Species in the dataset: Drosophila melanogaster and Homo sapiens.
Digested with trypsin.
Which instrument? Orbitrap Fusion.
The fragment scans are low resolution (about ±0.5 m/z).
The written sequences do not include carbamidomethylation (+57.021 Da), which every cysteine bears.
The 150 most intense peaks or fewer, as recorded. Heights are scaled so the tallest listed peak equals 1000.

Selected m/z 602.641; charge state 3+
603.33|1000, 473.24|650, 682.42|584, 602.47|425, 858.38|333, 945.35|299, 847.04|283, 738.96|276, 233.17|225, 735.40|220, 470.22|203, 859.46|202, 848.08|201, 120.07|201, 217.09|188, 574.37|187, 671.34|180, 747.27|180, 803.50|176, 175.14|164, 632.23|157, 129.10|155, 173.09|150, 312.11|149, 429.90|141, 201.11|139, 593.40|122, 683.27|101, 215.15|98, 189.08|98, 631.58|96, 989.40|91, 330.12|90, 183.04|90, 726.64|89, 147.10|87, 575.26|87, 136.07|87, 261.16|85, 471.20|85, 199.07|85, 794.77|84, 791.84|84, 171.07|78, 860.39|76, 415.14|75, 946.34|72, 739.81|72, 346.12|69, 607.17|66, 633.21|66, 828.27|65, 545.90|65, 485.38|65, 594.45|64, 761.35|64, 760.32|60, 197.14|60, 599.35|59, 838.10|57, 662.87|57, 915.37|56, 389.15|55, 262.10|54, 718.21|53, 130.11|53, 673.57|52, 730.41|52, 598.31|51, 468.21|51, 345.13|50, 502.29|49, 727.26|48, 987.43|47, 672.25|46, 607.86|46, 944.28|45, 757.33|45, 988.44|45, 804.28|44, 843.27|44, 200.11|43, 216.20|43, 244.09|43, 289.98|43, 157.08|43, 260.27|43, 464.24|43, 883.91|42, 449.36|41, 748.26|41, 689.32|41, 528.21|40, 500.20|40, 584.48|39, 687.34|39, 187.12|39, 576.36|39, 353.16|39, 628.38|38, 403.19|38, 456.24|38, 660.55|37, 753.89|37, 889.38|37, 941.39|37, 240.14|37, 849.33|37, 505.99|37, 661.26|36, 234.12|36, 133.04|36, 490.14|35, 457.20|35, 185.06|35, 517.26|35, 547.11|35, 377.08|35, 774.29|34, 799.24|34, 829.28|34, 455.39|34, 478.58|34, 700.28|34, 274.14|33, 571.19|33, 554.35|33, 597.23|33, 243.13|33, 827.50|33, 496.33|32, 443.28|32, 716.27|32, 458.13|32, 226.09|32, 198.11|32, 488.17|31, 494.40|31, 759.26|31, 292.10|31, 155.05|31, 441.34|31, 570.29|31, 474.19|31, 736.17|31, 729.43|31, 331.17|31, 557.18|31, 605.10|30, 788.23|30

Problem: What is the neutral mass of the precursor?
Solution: With 1.00728 as the proton mass, (m/z − 1.00728) × 3 = 1804.901 Da.

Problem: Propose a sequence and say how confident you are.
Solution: LSEITDCEPYKPVVR - 99%

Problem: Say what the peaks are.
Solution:
immonium Y: 136.07
a2: 173.09
y1: 175.14
b2-H2O: 183.04
b2: 201.11
y2: 274.14
b3-H2O: 312.11
b3: 330.12
y7^2: 429.90
b4: 443.28
y4: 470.22
y4+i: 471.20
y9^2: 574.37
y5: 598.31
y10^2: 632.23
y11^2: 682.42
y12^2: 738.96
y6: 761.35
y13^2: 803.50
y14^2: 847.04
y7: 858.38
y7+i: 859.46
y8: 987.43

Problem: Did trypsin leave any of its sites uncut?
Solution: Count: 0.

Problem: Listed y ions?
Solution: y1, y2, y4, y5, y6, y7, y8, y9, y10, y11, y12, y13 and y14.

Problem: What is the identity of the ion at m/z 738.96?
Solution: The ion at m/z 738.96 is y12^2, corresponding to the last 12 residues (ITDCEPYKPVVR), charge 2+.

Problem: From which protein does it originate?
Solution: LD24381p1 (CG9684-RA, N0A2N3, Drosophila melanogaster), residues 525 to 539 (not unique: other genes encoding it, 1).